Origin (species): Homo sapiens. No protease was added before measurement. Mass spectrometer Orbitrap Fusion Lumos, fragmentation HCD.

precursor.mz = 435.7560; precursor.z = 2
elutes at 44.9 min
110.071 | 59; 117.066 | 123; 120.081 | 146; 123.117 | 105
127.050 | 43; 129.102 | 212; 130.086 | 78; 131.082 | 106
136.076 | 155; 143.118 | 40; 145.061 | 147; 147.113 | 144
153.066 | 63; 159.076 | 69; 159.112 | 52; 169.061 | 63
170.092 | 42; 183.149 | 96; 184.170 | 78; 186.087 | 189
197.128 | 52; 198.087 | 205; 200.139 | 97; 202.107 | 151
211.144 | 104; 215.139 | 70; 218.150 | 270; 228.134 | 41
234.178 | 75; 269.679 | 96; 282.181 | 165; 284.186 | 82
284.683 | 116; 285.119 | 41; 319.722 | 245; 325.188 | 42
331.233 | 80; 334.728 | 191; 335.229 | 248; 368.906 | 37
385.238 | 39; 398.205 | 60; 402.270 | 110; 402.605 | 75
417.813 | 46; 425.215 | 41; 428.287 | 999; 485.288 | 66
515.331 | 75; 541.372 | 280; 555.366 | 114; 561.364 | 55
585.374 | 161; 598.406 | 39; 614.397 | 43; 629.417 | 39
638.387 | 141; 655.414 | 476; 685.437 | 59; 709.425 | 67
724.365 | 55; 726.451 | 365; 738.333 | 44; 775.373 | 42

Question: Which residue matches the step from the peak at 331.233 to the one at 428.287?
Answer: Observed difference: 97.054. Matching residue: proline (P). Residue mass: 97.053.

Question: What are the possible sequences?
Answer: GSANLPLAK - very high

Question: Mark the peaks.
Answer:
a2: 117.066
b2-H2O: 127.050
y1-H2O: 129.102
y1-NH3: 130.086
internal SA-CO: 131.082
b2: 145.061
y1: 147.113
internal SA: 159.076
internal LP-CO: 183.149
internal AN: 186.087
b3-H2O: 198.087
y2-H2O: 200.139
internal LP: 211.144
y2: 218.150
internal NL: 228.134
internal PLA: 282.181
internal NLP: 325.188
y3: 331.233
b5-H2O: 425.215
y4: 428.287
y5: 541.372
y6-NH3: 638.387
y6: 655.414
y7-NH3: 709.425
y7: 726.451